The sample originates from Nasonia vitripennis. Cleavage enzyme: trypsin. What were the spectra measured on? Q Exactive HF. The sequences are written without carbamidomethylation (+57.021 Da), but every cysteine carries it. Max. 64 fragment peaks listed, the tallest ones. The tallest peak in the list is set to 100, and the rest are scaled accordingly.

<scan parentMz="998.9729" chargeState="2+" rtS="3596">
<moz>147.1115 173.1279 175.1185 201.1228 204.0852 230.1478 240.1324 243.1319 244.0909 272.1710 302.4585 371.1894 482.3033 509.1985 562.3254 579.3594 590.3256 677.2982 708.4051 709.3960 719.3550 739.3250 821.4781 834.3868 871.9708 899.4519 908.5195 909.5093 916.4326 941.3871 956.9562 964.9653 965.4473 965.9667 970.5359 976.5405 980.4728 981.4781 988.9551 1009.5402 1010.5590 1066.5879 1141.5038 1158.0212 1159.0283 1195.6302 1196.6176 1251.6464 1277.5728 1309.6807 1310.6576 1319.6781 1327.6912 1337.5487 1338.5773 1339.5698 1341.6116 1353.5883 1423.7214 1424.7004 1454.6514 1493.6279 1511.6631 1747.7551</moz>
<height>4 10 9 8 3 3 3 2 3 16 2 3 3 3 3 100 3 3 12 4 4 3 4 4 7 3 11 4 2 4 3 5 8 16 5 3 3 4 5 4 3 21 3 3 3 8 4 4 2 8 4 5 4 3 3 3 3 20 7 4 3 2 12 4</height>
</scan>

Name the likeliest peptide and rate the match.
SIEDENNEGTSLEPPLPR
Reliability: 99%

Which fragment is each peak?
175.1185 y1
272.1710 y2
482.3033 y4
579.3594 y5
708.4051 y6
821.4781 y7
908.5195 y8
1066.5879 y10
1195.6302 y11
1309.6807 y12
1423.7214 y13
834.3868 y15++
201.1228 b2
562.3254 y5-NH3
173.1279 a2
243.1319 int. IE
244.0909 int. EN

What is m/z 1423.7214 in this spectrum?
That peak, m/z 1423.7214, is y13: the last 13 residues (NNEGTSLEPPLPR), charge 1+.

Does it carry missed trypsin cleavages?
Missed cleavages: none.

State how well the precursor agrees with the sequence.
The computed m/z is 998.9765; the error is therefore -3.6 ppm.

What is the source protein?
Nuclear protein MDM1 (A0A7M7ITN4), residues 140 to 157 (shared; other genes: 9).